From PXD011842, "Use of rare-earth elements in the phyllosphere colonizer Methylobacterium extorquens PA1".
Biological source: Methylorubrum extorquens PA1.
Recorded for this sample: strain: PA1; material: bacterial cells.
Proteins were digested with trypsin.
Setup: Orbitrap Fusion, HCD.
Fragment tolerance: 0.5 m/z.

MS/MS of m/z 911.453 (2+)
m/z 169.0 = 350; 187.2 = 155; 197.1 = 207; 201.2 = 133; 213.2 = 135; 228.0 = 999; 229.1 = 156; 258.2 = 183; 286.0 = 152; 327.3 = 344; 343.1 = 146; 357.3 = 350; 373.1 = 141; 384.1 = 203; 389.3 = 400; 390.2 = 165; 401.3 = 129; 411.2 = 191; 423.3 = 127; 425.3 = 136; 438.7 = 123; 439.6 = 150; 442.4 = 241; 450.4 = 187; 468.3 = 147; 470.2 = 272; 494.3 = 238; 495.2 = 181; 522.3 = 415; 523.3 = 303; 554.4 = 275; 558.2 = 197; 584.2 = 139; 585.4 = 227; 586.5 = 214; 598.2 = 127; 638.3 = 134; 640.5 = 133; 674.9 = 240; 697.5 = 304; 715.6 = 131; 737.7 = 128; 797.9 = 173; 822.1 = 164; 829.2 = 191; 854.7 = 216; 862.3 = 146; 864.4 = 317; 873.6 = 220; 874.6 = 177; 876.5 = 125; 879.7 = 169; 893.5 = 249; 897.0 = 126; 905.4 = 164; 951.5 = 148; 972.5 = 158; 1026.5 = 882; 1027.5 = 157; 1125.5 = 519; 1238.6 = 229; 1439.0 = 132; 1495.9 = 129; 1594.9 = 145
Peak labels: 554.4 (y5) | 1026.5 (y10) | 1125.5 (y11) | 1238.6 (y12) | 1495.9 (y15) | 1594.9 (y16) | 797.9 (y16^2+) | 228.0 (b2) | 327.3 (b3) | 584.2 (b6) | 697.5 (b7) | 384.1 (y3 or b4) | 951.5 (b10-17 or y9-18) | 1439.0 (b15 or y14) | 1027.5 (y10 iso1)
Possible identities:
* VQVGEALVGDGNEVAHID - almost certain
PTMs: none | Matched intensity: 34% | Cleavage: one end was not made by the enzyme | Residues the ladder does not order: V1-Q2, G4-A6, G9-E13, V14-D18